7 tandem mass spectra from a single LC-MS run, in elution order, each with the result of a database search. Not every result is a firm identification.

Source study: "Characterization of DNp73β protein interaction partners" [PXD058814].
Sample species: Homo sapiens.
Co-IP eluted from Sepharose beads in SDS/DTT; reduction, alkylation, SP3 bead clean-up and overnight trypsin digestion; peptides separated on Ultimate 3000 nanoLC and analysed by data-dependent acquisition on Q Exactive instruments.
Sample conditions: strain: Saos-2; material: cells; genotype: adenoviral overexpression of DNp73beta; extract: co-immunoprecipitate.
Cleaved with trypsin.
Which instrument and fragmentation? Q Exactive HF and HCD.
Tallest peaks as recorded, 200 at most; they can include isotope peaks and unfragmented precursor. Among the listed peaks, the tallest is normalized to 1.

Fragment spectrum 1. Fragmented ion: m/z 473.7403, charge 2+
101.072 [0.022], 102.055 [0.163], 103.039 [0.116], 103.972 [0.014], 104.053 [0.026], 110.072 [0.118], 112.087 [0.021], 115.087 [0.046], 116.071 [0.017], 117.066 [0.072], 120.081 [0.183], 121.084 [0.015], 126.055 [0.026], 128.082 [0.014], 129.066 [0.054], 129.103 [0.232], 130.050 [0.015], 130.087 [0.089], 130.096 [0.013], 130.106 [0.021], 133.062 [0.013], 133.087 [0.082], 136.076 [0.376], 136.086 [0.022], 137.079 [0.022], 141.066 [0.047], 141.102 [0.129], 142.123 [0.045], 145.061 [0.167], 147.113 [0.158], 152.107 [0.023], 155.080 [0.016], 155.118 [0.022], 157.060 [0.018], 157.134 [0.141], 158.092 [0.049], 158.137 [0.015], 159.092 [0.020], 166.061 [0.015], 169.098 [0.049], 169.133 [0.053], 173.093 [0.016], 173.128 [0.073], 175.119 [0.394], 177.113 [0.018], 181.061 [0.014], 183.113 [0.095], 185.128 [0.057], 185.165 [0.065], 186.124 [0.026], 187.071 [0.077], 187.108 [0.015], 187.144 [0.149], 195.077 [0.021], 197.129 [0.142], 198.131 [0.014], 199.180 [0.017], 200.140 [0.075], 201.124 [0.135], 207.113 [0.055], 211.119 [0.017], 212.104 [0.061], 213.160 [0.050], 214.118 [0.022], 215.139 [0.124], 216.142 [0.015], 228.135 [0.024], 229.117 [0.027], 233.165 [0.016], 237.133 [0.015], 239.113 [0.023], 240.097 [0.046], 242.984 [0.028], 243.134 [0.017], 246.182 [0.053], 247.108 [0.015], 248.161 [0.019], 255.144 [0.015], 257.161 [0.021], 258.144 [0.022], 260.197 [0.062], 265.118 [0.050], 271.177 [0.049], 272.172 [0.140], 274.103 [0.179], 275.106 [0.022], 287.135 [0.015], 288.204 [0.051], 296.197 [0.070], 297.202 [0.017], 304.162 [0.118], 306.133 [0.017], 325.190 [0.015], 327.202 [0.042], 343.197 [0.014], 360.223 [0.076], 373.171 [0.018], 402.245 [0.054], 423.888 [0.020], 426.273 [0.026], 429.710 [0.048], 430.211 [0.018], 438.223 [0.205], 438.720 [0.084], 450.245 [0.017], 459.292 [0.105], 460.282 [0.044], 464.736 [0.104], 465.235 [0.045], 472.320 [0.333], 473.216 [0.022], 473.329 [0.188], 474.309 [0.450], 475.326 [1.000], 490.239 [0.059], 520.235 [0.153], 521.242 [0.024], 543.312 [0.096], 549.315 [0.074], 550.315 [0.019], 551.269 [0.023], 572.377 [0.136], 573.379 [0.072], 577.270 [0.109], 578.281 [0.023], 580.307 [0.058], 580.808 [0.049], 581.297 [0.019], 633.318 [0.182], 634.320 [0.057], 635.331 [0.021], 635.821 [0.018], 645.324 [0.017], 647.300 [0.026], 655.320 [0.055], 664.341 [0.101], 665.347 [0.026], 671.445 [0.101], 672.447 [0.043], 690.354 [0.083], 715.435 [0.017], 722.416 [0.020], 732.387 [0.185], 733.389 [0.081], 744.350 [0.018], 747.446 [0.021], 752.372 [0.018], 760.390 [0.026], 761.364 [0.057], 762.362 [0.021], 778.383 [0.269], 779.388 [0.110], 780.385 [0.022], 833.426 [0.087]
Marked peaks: 175.12 (y1 +R), 288.20 (y2 +L), 402.25 (y3 +N), 549.32 (y4 +F), 664.34 (y5 +D), 778.38 (y6 +N), 438.22 (y7^2 +P), 169.10 (b2 +AP), 158.09 (y1-NH3), 271.18 (y2-NH3), 761.36 (y6-NH3), 429.71 (y7-NH3^2), 141.10 (a2), 255.14 (a3), 464.74 (prec-H2O^2), 112.09 (Imm-R-NH3), 120.08 (Imm-F), 121.08 (Imm-F iso1), 430.21 (y7-NH3^2 iso1), 438.72 (y7^2 iso1), 465.24 (prec-H2O^2 iso1), 550.32 (y4 iso1), 665.35 (y5 iso1), 762.36 (y6-NH3 iso1), 779.39 (y6 iso1), 780.39 (y6 iso2)
Rank 1: APNDFNLR
Certainty: 98%
Alternative assignments: -
Molecular formula: C41H63N13O13
Calculated mass: 945.4668 Da
Precursor error: -0.8 ppm
Matched intensity: 20%
Bonds covered: 7 of 7
Probably mixed in: SGEVLVNVK [z=2] - 145.06 (b2), 147.11 (y1), 246.18 (y2), 274.10 (b3), 360.22 (y3), 373.17 (b4), 459.29 (y4), 572.38 (y5), 671.45 (y6)

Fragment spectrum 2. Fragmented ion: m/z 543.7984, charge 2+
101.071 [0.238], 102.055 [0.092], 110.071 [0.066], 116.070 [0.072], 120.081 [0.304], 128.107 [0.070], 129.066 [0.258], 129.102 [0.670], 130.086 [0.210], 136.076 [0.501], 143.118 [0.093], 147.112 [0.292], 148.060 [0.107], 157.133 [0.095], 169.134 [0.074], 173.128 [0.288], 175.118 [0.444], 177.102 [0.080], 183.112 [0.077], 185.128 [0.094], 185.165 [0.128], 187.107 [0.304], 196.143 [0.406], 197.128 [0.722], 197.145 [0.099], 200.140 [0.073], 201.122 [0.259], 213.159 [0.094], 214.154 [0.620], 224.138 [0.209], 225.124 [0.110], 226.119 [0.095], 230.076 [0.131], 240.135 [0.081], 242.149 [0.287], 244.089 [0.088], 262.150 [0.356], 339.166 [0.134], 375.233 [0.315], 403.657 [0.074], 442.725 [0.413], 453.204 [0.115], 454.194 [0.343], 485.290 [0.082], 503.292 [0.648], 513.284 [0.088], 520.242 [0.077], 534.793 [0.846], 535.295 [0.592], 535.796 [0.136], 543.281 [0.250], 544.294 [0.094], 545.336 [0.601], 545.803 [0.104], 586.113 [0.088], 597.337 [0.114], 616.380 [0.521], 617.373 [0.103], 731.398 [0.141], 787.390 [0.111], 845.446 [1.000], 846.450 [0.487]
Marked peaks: 175.12 (y1 +R), 262.15 (y2 +S), 375.23 (y3 +L), 503.29 (y4 +Q), 616.38 (y5 +I), 731.40 (y6 +D), 845.45 (y7 +N), 242.15 (b2 +QI), 224.14 (b2-H2O), 225.12 (b2-NH3), 339.17 (b3-NH3), 453.20 (b4-H2O), 454.19 (b4-NH3), 101.07 (a1), 214.15 (a2), 534.79 (prec-H2O^2), 173.13 (int LS-CO), 183.11 (int LS-H2O), 201.12 (int LS), 230.08 (int ND), 535.30 (prec-H2O^2 iso1), 535.80 (prec-H2O^2 iso2), 846.45 (y7 iso1)
Rank 1: QINDIQLSR
Certainty: 99%
Alternative assignments: -
Molecular formula: C45H79N15O16
Calculated mass: 1085.5829 Da
Precursor error: -0.6 ppm
Matched intensity: 53%
Bonds covered: 7 of 8

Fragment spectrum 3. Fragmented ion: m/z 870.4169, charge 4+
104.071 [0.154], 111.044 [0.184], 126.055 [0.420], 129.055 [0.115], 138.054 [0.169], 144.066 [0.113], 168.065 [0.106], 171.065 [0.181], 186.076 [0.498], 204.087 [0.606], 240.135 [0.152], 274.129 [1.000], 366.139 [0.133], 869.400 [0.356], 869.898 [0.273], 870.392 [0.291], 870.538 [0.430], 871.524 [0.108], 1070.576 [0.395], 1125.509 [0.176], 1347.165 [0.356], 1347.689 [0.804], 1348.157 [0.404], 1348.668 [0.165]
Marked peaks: no ion series assigned
Rank 1: unidentified

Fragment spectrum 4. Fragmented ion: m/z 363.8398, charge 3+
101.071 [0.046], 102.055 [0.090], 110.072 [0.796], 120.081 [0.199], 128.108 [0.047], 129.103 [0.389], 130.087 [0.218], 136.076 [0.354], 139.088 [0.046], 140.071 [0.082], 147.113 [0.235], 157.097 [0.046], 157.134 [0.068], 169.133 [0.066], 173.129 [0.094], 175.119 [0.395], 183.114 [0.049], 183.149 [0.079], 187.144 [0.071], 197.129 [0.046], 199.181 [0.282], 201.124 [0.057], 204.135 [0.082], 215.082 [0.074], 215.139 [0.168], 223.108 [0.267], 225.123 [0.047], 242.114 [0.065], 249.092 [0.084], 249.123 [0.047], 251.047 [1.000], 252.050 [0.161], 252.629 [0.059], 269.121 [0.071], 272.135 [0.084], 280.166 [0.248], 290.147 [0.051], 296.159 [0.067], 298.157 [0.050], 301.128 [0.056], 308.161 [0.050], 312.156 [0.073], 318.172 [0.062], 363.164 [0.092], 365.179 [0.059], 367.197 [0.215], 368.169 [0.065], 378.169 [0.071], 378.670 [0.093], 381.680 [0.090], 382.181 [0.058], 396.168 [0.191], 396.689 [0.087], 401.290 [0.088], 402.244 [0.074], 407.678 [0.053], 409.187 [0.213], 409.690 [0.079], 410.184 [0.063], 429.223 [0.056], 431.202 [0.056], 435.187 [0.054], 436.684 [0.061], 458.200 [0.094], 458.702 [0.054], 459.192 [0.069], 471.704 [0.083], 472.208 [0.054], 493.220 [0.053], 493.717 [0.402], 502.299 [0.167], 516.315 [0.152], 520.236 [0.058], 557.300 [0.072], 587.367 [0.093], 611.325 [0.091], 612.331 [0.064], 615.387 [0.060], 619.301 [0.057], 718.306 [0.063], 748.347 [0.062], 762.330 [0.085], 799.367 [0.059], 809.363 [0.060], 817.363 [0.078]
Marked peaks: no ion series assigned
Rank 1: unassigned

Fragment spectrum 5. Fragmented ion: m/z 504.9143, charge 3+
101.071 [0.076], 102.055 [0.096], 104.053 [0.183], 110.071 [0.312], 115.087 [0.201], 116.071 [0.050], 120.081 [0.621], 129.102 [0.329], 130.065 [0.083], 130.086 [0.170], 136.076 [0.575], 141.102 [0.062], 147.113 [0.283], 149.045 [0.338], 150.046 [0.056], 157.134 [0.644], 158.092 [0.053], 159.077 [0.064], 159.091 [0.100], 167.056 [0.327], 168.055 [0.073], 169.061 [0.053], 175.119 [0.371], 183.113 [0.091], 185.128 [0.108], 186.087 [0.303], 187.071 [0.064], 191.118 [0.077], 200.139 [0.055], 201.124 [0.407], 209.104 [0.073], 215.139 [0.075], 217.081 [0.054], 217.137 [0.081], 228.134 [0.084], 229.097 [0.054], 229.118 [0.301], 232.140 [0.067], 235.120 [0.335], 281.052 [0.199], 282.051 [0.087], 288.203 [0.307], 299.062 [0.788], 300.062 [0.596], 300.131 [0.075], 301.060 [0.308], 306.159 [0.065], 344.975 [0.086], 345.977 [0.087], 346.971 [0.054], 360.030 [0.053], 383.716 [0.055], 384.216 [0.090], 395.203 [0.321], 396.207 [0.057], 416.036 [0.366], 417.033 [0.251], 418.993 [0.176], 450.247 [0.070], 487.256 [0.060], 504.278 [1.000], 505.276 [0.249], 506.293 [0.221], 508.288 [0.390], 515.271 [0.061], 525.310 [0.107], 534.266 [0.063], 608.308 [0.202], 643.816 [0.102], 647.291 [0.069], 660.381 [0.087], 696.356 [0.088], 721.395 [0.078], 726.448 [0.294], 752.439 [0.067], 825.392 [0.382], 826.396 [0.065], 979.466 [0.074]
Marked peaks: 175.12 (y1 +R), 232.14 (y2 +G), 395.20 (y3 +Y), 508.29 (y4 +L), 979.47 (y8), 229.12 (b2 +ID), 534.27 (b5 +PHA), 158.09 (y1-NH3), 201.12 (a2), 306.16 (int PHA), 102.06 (Imm-E), 104.05 (Imm-M), 110.07 (Imm-H), 136.08 (Imm-Y), 396.21 (y3 iso1)
Rank 1: IDPHAPNEMLYGR
Certainty: 75%
Alternative assignments: -

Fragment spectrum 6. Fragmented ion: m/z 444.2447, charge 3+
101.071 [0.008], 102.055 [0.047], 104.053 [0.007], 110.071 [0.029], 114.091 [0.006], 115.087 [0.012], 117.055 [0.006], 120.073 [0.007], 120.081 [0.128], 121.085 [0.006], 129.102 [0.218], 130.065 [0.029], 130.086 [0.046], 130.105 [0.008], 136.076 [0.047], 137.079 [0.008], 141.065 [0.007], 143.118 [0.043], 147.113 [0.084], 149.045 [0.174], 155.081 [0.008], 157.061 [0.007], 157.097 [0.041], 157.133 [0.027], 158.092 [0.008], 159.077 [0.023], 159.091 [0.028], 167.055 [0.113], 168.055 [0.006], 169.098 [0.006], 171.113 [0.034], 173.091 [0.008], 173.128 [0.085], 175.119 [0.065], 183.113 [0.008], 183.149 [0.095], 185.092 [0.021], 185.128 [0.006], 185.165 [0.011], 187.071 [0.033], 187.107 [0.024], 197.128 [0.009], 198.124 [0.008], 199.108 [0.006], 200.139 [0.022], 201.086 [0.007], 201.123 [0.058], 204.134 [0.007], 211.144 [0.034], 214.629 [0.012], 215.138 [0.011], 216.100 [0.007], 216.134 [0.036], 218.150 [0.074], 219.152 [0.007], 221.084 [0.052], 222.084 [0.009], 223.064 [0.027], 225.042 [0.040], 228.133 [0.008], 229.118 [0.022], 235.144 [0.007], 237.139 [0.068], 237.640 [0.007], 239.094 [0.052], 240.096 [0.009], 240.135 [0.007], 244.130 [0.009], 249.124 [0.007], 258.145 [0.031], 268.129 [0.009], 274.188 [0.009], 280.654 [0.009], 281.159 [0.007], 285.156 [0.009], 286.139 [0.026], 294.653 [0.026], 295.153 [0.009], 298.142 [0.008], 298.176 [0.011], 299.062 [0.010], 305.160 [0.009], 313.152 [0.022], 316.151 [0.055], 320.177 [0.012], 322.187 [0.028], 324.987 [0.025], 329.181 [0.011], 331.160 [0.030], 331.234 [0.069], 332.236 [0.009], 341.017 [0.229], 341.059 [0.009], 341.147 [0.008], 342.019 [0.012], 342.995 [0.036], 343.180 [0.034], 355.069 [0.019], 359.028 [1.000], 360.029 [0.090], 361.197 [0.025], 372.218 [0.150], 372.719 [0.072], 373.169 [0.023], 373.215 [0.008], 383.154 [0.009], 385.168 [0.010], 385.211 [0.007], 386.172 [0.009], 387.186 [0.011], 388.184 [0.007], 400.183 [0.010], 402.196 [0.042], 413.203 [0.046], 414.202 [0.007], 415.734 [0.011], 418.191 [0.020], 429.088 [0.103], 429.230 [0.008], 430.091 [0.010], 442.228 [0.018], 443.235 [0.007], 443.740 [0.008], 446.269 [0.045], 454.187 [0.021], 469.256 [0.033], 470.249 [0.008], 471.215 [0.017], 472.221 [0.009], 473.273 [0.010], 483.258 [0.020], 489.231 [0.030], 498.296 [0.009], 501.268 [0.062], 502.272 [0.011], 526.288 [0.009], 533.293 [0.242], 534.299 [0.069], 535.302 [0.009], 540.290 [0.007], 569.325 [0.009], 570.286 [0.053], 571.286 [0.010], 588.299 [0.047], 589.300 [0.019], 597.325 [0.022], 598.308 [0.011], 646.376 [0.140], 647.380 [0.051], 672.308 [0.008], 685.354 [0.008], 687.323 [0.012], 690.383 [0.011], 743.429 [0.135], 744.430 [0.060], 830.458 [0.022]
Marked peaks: no ion series assigned
Rank 1: none found

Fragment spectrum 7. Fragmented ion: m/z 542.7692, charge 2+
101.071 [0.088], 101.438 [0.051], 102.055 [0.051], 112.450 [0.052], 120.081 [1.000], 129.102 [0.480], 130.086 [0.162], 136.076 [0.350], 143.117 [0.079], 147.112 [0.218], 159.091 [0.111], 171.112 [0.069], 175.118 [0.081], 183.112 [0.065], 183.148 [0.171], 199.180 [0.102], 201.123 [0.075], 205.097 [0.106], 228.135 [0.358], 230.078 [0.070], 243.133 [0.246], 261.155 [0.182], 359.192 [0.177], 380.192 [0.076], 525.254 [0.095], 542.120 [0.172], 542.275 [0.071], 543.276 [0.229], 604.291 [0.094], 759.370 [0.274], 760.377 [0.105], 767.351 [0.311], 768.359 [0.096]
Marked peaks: 147.11 (y1 +K), 261.16 (y2 +N), 604.29 (y5 +DID), 767.35 (y6 +Y), 205.10 (b2 +FG), 129.10 (y1-H2O), 130.09 (y1-NH3), 143.12 (int GI-CO), 171.11 (int GI), 230.08 (int DN), 120.08 (Imm-F), 136.08 (Imm-Y), 768.36 (y6 iso1)
Rank 1: FGIYDIDNK
Certainty: 90%
Alternative assignments: -
Molecular formula: C50H73N11O16
Calculated mass: 1083.5237 Da
Precursor error: +0.2 ppm
Matched intensity: 55%
Bonds covered: 5 of 8